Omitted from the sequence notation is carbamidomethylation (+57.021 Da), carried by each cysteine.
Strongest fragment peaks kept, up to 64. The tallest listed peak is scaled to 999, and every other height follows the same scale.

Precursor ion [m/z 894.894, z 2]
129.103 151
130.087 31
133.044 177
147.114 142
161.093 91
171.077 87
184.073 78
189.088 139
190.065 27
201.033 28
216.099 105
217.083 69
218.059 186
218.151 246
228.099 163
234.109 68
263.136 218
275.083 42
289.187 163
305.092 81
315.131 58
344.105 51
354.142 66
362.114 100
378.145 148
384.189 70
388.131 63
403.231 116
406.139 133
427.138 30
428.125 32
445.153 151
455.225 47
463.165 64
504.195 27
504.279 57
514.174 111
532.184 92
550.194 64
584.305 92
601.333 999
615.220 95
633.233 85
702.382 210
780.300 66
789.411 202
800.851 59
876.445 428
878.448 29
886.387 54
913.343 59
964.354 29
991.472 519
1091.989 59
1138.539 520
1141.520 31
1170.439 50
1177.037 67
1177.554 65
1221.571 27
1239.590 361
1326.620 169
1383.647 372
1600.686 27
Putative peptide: TSGCGSTFDSSTPTNAAK, 0.99
Molecular formula: C71H113N21O31S | Bonds covered: 15 of 17 | Precursor neutral mass: 1787.773 Da
Assignments:
  129.10 y(1)-H2O
  130.09 y(1)-NH3
  133.04 imm C(cam)
  147.11 y(1)
  161.09 a(2)
  171.08 b(2)-H2O
  189.09 b(2)
  190.07 internal GC-CO
  216.10 internal TN
  218.06 internal GC
  218.15 y(2)
  228.10 b(3)-H2O
  275.08 internal GCG
  289.19 y(3)
  305.09 internal SGC
  362.11 internal SGCG
  378.15 a(4)
  384.19 internal PTNA
  388.13 b(4)-H2O
  403.23 y(4)
  406.14 b(4)
  445.15 b(5)-H2O
  455.23 internal PTNAA
  463.17 b(5)
  504.28 y(5)
  532.18 b(6)-H2O
  550.19 b(6)
  584.31 y(6)-NH3
  601.33 y(6)
  633.23 b(7)-H2O
  702.38 y(7)
  780.30 b(8)-H2O
  789.41 y(8)
  800.85 y(16)^2+
  876.45 y(9)
  886.39 precursor-NH3^2+
  913.34 b(9)
  991.47 y(10)
  1138.54 y(11)
  1170.44 b(12)-H2O
  1221.57 y(12)-H2O
  1239.59 y(12)
  1326.62 y(13)
  1383.65 y(14)
  1600.69 y(16)

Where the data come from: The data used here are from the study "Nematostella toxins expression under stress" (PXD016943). Sample origin: Nematostella vectensis. Peptides were produced with trypsin as the protease. Spectra were acquired by HCD fragmentation; the instrument was Q Exactive.